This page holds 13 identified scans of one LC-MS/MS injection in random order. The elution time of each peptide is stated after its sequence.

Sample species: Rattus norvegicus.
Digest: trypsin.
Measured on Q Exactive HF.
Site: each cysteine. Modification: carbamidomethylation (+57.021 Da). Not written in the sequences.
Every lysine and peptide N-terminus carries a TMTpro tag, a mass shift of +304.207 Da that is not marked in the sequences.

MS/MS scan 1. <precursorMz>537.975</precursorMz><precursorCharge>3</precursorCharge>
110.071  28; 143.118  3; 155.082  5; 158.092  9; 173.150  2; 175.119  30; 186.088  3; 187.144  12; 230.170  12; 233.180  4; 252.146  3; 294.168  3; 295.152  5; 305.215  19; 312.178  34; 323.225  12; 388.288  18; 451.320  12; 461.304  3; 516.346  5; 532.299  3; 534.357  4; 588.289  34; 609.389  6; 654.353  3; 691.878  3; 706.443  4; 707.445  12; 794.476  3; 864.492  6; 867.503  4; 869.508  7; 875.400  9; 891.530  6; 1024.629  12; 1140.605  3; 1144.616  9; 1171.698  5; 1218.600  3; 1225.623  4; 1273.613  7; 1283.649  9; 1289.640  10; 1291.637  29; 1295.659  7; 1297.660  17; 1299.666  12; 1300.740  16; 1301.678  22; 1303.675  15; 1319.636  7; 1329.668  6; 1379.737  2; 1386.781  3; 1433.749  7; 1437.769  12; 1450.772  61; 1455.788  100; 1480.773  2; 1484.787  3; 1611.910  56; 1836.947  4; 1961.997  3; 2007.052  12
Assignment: KATDFEHR
Confidence: confident, 99%
Peak identities:
imm(H) 110.071
y1-NH3 158.092
y1 175.119
y2-H2O 294.168
y2-NH3 295.152
tag ion 305.215
y2 312.178
precursor-NH3+++ 532.299
y4 588.289
y7 875.400
b4 1024.629
b5 1171.698
b6 1300.740
precursor 1611.910
RT: 31.2 min

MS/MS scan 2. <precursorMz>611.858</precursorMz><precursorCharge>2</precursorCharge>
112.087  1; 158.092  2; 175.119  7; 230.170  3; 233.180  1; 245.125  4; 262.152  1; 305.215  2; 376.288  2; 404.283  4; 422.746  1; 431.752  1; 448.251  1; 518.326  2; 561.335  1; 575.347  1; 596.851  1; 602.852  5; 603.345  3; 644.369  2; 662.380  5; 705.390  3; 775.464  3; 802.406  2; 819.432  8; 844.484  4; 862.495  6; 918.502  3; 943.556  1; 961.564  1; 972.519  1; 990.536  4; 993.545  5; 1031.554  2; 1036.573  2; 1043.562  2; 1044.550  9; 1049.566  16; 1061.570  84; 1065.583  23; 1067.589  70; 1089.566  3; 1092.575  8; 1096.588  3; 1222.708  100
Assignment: VNGSLSVSR
Confidence: confident, 99%
Peak identities:
imm(R-NH3) 112.087
y1-NH3 158.092
y1 175.119
y2-NH3 245.125
y2 262.152
tag ion 305.215
a1 376.288
b1 404.283
y4 448.251
b2 518.326
y5 561.335
b3 575.347
precursor-H2O++ 602.852
precursor-NH3++ 603.345
b4-H2O 644.369
b4 662.380
y7 705.390
b5 775.464
y8-NH3 802.406
y8 819.432
b6-H2O 844.484
b6 862.495
b7-H2O 943.556
b7 961.564
precursor 1222.708
RT: 45.5 min

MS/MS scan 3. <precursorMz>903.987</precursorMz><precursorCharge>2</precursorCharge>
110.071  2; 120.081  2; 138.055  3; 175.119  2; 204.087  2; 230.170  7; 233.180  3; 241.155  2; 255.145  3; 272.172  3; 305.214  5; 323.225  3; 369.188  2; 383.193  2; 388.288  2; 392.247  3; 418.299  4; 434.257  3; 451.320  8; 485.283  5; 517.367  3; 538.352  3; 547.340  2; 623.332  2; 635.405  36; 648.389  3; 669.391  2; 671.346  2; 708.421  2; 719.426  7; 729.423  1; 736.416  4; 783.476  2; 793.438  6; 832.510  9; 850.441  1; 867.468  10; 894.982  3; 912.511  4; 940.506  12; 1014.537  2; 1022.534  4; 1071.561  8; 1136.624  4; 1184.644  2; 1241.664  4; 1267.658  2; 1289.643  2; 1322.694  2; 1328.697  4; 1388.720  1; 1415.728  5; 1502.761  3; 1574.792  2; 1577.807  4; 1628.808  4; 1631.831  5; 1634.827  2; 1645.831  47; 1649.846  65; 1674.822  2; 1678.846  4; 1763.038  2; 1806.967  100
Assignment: SSSGLGFPVGEVNPR
Confidence: confident, 99%
Peak identities:
imm(F) 120.081
y1 175.119
y2-NH3 255.145
y2 272.172
tag ion 305.214
y3-NH3 369.188
internal-PVGE 383.193
b1 392.247
y4 485.283
b4 623.332
y6 671.346
a5 708.421
b5 736.416
b6 793.438
y8-NH3 850.441
y8 867.468
precursor-H2O++ 894.982
a7 912.511
b7 940.506
y9 1014.537
y10 1071.561
b9 1136.624
y11 1184.644
y12 1241.664
b11 1322.694
y13 1328.697
y14 1415.728
precursor 1806.967
RT: 77.4 min

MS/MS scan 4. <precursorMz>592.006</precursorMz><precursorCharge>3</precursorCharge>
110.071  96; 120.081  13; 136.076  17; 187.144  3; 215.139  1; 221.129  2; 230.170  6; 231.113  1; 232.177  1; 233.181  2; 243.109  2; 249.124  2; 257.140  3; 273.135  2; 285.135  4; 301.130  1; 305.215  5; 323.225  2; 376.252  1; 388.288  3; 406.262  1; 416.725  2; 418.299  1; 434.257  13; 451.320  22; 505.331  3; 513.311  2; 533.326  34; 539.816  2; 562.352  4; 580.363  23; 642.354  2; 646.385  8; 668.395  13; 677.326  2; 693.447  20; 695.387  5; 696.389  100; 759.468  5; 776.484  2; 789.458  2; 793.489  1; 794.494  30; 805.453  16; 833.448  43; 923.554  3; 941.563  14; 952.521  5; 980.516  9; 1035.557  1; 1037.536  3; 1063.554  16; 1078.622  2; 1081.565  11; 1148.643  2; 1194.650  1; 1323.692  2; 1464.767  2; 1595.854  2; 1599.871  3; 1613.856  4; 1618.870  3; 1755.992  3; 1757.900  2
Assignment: EVYHFTLEK
Confidence: confident, 99%
Peak identities:
imm(H) 110.071
imm(F) 120.081
imm(Y) 136.076
internal-TL-CO 187.144
internal-TL 215.139
internal-FT-CO 221.129
internal-FT-H2O 231.113
internal-FT 249.124
internal-HF-CO 257.140
internal-YH-CO 273.135
internal-HF 285.135
internal-YH 301.130
tag ion 305.215
a1 406.262
b1 434.257
y1 451.320
a2 505.331
b2 533.326
y6++ 539.816
y2-H2O 562.352
y2 580.363
a3 668.395
y3 693.447
b3 696.389
y4-H2O 776.484
y4 794.494
a4 805.453
b4 833.448
y5-H2O 923.554
y5 941.563
a5 952.521
b5 980.516
b6-H2O 1063.554
y6 1078.622
b6 1081.565
b7 1194.650
b8 1323.692
RT: 70.8 min

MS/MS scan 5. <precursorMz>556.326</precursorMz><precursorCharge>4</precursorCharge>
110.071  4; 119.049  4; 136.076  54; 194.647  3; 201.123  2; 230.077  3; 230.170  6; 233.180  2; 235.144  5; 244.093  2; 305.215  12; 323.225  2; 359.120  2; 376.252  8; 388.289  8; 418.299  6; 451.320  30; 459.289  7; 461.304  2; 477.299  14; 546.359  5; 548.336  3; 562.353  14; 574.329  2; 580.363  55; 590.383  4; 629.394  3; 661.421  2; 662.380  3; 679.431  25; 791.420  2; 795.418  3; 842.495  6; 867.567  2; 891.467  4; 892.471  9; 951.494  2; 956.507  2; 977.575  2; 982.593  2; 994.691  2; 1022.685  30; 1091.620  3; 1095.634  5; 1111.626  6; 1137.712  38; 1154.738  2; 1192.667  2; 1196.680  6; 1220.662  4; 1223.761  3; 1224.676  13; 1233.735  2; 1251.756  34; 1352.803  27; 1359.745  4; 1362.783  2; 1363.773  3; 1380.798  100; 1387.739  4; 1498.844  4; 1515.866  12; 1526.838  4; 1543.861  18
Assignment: ATLKDNEYVEK
Confidence: confident, 99%
Peak identities:
imm(Y) 136.076
internal-DN 230.077
internal-NE 244.093
tag ion 305.215
internal-DNE 359.120
b1 376.252
y1 451.320
b2-H2O 459.289
b2 477.299
internal-KD 548.336
y2-H2O 562.353
y2 580.363
b3 590.383
y3-H2O 661.421
internal-KDN 662.380
y3 679.431
internal-KDNE 791.420
y4 842.495
a4 994.691
b4 1022.685
b5 1137.712
a6 1223.761
b6-H2O 1233.735
b6 1251.756
a7 1352.803
b7-H2O 1362.783
b7-NH3 1363.773
b7 1380.798
a8 1515.866
b8-NH3 1526.838
b8 1543.861
RT: 58.1 min

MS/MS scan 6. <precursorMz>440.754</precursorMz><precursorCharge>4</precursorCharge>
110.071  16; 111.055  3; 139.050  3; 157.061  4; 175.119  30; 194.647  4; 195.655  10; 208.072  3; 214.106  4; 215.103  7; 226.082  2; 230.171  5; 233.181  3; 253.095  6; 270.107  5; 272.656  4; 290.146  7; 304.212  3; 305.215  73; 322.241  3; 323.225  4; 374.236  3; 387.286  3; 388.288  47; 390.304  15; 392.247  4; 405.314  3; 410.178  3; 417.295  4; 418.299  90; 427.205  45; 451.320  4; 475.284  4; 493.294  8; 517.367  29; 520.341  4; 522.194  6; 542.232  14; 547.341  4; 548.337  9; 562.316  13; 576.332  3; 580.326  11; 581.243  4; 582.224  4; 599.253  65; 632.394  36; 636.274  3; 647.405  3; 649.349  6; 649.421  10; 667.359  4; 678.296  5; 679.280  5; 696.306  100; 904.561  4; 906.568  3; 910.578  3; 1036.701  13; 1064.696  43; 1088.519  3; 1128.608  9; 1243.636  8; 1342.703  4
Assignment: IVDKPGDHDR
Confidence: confident, 99%
Peak identities:
imm(H) 110.071
y1 175.119
y3++ 214.106
internal-VD 215.103
internal-DH 253.095
internal-PGD 270.107
y2 290.146
tag ion 305.215
a1 390.304
y3-NH3 410.178
b1 418.299
y3 427.205
b2 517.367
internal-DK-CO 520.341
internal-PGDHD 522.194
y4 542.232
internal-DK 548.337
y5-H2O 581.243
y5-NH3 582.224
y5 599.253
b3 632.394
internal-VDK 647.405
y6-H2O 678.296
y6-NH3 679.280
y6 696.306
a4 1036.701
b4 1064.696
y7 1128.608
y8 1243.636
y9 1342.703
RT: 36.5 min

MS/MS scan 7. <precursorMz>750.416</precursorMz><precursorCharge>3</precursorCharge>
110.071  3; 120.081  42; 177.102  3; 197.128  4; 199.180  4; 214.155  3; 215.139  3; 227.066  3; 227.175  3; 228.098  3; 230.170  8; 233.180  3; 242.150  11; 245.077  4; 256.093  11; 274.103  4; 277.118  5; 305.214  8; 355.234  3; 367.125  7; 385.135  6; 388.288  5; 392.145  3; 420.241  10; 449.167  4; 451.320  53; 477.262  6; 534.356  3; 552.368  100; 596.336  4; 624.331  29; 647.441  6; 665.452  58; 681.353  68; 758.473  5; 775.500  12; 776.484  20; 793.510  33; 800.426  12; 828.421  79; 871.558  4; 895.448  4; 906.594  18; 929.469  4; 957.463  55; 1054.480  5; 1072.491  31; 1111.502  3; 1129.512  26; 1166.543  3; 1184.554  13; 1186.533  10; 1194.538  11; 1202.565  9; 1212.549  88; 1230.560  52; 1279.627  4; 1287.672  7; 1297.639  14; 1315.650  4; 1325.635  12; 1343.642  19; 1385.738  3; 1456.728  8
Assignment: DGFGFEDGTLLQLTK
Confidence: confident, 99%
Peak identities:
imm(F) 120.081
internal-TL-H2O 197.128
internal-LL-CO 199.180
internal-LQ-CO 214.155
internal-TL 215.139
internal-ED-H2O 227.066
internal-LL 227.175
internal-LQ 242.150
internal-ED 245.077
internal-DGT-H2O 256.093
internal-DGT 274.103
internal-FE 277.118
tag ion 305.214
internal-LLQ 355.234
internal-FED 392.145
b1 420.241
internal-GFED 449.167
y1 451.320
b2 477.262
y2-H2O 534.356
y2 552.368
a3 596.336
b3 624.331
y3-H2O 647.441
y3 665.452
b4 681.353
y4-H2O 775.500
y4-NH3 776.484
y4 793.510
a5 800.426
b5 828.421
y5 906.594
a6 929.469
b6 957.463
b7-H2O 1054.480
b7 1072.491
b8-H2O 1111.502
b8 1129.512
a9 1202.565
b9-H2O 1212.549
b9 1230.560
a10 1315.650
b10-H2O 1325.635
b10 1343.642
b11 1456.728
RT: 103.0 min

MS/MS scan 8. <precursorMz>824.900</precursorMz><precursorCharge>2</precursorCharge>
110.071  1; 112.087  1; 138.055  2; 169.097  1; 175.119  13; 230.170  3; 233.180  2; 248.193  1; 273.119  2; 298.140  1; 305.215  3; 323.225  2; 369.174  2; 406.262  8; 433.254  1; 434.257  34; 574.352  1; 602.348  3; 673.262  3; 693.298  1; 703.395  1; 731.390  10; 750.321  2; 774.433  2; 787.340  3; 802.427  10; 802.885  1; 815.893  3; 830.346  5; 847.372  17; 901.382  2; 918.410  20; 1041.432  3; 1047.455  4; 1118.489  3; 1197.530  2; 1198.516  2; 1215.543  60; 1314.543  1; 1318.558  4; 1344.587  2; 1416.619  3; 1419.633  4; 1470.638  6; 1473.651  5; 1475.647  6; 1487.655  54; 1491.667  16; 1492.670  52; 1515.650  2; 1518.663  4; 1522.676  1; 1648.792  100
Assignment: EPAEAPGGGTGMDR
Confidence: confident, 99%
Peak identities:
imm(R-NH3) 112.087
internal-PA 169.097
y1 175.119
y2-NH3 273.119
internal-PAE 298.140
tag ion 305.215
a1 406.262
b1 434.257
a3 574.352
b3 602.348
y7 693.298
a4 703.395
b4 731.390
y8 750.321
a5 774.433
b5 802.427
precursor-H2O++ 815.893
y9-NH3 830.346
y9 847.372
y10-NH3 901.382
y10 918.410
y11 1047.455
y12 1118.489
y13-H2O 1197.530
y13-NH3 1198.516
y13 1215.543
precursor 1648.792
RT: 38.4 min

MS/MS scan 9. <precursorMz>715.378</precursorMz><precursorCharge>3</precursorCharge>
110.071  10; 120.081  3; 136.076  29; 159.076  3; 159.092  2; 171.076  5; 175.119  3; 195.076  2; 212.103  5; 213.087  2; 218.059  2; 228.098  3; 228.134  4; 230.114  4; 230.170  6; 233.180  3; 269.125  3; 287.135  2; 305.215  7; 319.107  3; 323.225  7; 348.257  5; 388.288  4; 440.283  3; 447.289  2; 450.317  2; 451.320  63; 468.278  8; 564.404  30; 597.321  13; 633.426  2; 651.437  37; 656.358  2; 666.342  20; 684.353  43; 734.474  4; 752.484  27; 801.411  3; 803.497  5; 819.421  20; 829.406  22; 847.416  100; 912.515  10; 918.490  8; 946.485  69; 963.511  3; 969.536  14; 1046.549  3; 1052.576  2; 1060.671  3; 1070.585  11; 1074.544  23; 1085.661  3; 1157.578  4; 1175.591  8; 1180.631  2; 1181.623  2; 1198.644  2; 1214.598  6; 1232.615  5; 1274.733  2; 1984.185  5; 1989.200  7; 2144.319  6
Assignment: YESYVQTGCTSLK
Confidence: confident, 99%
Peak identities:
imm(Y) 136.076
internal-TG 159.076
internal-QT-H2O 212.103
internal-GC 218.059
internal-VQ 228.134
internal-QT 230.114
internal-QTG-H2O 269.125
internal-QTG 287.135
tag ion 305.215
internal-TGC 319.107
a1 440.283
y1 451.320
b1 468.278
y2 564.404
b2 597.321
y3-H2O 633.426
y3 651.437
a3 656.358
b3-H2O 666.342
b3 684.353
y4-H2O 734.474
y4 752.484
a4 819.421
b4-H2O 829.406
b4 847.416
y5 912.515
a5 918.490
b5 946.485
y6 969.536
a6 1046.549
y7-H2O 1052.576
y7 1070.585
b6 1074.544
b7-H2O 1157.578
b7 1175.591
y8-H2O 1180.631
y8-NH3 1181.623
y8 1198.644
b8-H2O 1214.598
b8 1232.615
RT: 71.6 min

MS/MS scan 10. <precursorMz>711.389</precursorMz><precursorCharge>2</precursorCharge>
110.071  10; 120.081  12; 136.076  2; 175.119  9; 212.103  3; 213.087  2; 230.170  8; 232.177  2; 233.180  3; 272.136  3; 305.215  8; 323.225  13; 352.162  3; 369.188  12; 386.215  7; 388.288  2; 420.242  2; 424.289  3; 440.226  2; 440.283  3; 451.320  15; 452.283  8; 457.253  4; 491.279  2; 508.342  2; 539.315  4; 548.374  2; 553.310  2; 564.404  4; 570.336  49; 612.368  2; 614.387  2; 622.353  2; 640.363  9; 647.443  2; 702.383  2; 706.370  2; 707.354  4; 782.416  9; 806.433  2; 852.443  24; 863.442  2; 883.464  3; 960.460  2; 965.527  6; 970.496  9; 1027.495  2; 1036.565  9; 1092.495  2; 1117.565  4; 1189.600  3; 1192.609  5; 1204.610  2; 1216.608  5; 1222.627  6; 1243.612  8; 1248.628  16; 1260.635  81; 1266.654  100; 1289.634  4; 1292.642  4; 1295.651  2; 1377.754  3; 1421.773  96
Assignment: FSTPDLAPNR
Confidence: confident, 99%
Peak identities:
imm(F) 120.081
y1 175.119
y2-NH3 272.136
tag ion 305.215
y3-NH3 369.188
y3 386.215
a1 424.289
y4-NH3 440.226
b1 452.283
y4 457.253
b2 539.315
y5-NH3 553.310
y5 570.336
a3 612.368
b3-H2O 622.353
b3 640.363
precursor-H2O++ 702.383
y7 782.416
b5 852.443
y8 883.464
b6 965.527
y9 970.496
b7 1036.565
precursor 1421.773
RT: 67.7 min

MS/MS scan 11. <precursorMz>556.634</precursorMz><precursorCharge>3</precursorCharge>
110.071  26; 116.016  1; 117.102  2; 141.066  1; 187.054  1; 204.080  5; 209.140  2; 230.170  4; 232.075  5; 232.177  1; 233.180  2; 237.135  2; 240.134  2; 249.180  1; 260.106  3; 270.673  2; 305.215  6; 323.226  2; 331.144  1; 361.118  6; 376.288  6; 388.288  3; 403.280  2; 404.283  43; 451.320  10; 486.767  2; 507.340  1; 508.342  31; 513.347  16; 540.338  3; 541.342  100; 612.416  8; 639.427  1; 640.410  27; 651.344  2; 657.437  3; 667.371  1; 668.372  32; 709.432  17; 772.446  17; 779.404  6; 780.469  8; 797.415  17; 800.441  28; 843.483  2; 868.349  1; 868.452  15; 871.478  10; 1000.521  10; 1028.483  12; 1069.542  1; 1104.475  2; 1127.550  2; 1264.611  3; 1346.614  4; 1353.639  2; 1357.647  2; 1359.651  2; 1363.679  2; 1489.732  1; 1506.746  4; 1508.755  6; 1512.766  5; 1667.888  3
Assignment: VHVCAECGK
Confidence: confident, 99%
Peak identities:
imm(H) 110.071
internal-CA-CO 204.080
internal-HV-CO 209.140
internal-CA 232.075
internal-HV 237.135
internal-VC 260.106
tag ion 305.215
internal-VCA 331.144
internal-CAE 361.118
a1 376.288
b1 404.283
y1 451.320
y2 508.342
a2 513.347
b2 541.342
a3 612.416
b3 640.410
y3-NH3 651.344
y3 668.372
a4 772.446
y4-H2O 779.404
y4 797.415
b4 800.441
a5 843.483
y5 868.452
b5 871.478
b6 1000.521
y6 1028.483
y7 1127.550
y8 1264.611
precursor 1667.888
RT: 38.5 min

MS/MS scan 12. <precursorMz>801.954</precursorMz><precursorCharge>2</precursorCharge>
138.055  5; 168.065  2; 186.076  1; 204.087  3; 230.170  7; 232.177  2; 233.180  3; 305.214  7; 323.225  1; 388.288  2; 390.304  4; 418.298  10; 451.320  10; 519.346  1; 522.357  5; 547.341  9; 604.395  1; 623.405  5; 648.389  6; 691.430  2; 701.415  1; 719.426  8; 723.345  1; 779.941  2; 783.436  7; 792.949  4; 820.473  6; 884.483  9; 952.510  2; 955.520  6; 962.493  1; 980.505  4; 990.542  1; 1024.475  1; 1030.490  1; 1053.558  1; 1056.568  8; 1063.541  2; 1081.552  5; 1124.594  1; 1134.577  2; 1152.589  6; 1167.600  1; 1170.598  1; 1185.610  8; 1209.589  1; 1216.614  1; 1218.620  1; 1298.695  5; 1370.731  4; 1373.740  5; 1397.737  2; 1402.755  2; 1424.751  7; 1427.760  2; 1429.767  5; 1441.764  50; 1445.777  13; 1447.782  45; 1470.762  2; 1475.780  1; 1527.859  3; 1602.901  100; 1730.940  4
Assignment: LETATCTAK
Confidence: confident, 99%
Peak identities:
tag ion 305.214
a1 390.304
b1 418.298
y1 451.320
a2 519.346
y2 522.357
b2 547.341
y3 623.405
b3 648.389
a4 691.430
b4-H2O 701.415
b4 719.426
y4 783.436
precursor-H2O++ 792.949
b5 820.473
y5 884.483
a6 952.510
y6 955.520
b6-H2O 962.493
b6 980.505
a7 1053.558
y7 1056.568
b7-H2O 1063.541
b7 1081.552
a8 1124.594
b8-H2O 1134.577
b8 1152.589
y8-H2O 1167.600
y8 1185.610
precursor 1602.901
RT: 53.0 min

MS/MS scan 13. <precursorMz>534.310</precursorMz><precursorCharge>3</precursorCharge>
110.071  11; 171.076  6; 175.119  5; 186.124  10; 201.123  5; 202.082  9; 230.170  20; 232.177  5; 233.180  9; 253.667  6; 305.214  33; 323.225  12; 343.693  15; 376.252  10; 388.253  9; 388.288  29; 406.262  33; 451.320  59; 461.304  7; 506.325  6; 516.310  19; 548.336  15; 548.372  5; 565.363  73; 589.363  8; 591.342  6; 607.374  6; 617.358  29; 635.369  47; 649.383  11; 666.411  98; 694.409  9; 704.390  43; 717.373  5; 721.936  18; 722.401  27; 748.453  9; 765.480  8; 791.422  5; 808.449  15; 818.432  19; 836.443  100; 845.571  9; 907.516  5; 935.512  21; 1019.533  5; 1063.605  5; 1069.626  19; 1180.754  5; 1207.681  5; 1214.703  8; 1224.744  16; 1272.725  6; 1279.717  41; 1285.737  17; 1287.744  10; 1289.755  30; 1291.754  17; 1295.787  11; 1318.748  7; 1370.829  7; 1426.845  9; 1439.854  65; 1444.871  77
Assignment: TQTSNVTNK
Confidence: confident, 99%
Peak identities:
internal-VT 201.123
internal-SN 202.082
tag ion 305.214
b1 406.262
y1 451.320
a2 506.325
b2-H2O 516.310
y2-NH3 548.336
y2 565.363
a3 607.374
b3-H2O 617.358
b3 635.369
y3-NH3 649.383
y3 666.411
a4 694.409
b4-H2O 704.390
b4 722.401
y4-NH3 748.453
y4 765.480
a5 808.449
b5-H2O 818.432
b5 836.443
a6 907.516
b6 935.512
b7-NH3 1019.533
RT: 35.5 min